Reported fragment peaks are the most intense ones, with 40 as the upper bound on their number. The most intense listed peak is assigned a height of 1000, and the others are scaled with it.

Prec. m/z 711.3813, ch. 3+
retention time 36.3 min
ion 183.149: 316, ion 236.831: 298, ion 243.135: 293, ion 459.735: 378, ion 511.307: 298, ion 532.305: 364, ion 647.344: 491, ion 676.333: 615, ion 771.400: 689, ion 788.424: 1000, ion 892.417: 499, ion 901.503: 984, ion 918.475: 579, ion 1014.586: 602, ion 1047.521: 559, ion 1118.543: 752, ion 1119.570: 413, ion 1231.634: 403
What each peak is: 532.31 -> y4; 788.42 -> y6 +QQ; 901.50 -> y7 +I; 1014.59 -> y8 +L; 676.33 -> b6; 918.48 -> b8 +IE; 459.74 -> b8++; 1047.52 -> b9 +E; 1118.54 -> b10 +A; 1231.63 -> b11 +L; 771.40 -> b7-H2O
Sequence: KFSQNAIEEALIQQEQKK - high, 90%
Mods: none; Chemical formula: C93H154N26O31; Calculated mass: 2131.1273 Da; Mass error: -2.5 ppm; Bonds covered: 7 of 17; Protein match: Acyl-CoA desaturase 1 (OLE1, P21147); Protein's organism: Saccharomyces cerevisiae

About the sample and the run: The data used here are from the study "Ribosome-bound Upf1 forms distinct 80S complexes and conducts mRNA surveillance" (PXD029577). Sample organism: Saccharomyces cerevisiae. Sample details: method: Orbitrap Fusion Lumos, C-terminal FLAG tag dataset. The enzyme used for digestion was trypsin.